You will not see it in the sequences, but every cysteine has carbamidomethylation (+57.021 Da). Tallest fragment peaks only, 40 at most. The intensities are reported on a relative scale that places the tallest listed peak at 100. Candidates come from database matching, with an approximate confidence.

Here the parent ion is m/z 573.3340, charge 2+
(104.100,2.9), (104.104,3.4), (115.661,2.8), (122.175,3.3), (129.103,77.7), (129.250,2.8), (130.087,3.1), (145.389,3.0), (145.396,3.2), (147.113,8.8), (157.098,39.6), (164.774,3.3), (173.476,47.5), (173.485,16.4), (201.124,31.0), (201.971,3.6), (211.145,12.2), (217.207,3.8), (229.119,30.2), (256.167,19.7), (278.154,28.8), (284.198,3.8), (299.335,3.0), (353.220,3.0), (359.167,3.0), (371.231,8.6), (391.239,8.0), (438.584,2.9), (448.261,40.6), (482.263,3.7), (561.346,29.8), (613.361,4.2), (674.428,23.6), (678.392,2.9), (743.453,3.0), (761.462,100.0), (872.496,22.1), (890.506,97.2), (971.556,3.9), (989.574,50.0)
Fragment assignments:
m/z 147.113: y1 +K
m/z 278.154: y2 +M
m/z 391.239: y3 +I
m/z 448.261: y4 +G
m/z 561.346: y5 +L
m/z 674.428: y6 +L
m/z 761.462: y7 +S
m/z 890.506: y8 +E
m/z 989.574: y9 +V
m/z 157.098: b2 +GV
m/z 256.167: b3 +V
m/z 130.087: y1-17
m/z 743.453: y7-18
m/z 872.496: y8-18
m/z 971.556: y9-18
m/z 129.103: a2
m/z 201.124: int. SL
m/z 229.119: int. VE
m/z 284.198: int. LLG
m/z 371.231: int. SLLG
Match: GVVESLLGIMK - very high
Molecular formula: C51H92N12O15S
Error: +0.8 ppm
Share of listed intensity explained: 83%
Bonds covered: 9 of 10
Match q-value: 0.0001
Source protein: Integration host factor subunit alpha (hup-1, Q72F19)
Position in protein: 27-37
Taxon: Nitratidesulfovibrio vulgaris
Measured neutral mass: 1144.653 Da
Residues whose order the peaks leave open: G1-V2

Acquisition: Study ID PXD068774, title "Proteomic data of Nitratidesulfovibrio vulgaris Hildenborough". Derived from Nitratidesulfovibrio vulgaris str. Hildenborough. Digestion enzyme: trypsin. Acquired on Orbitrap Fusion with HCD.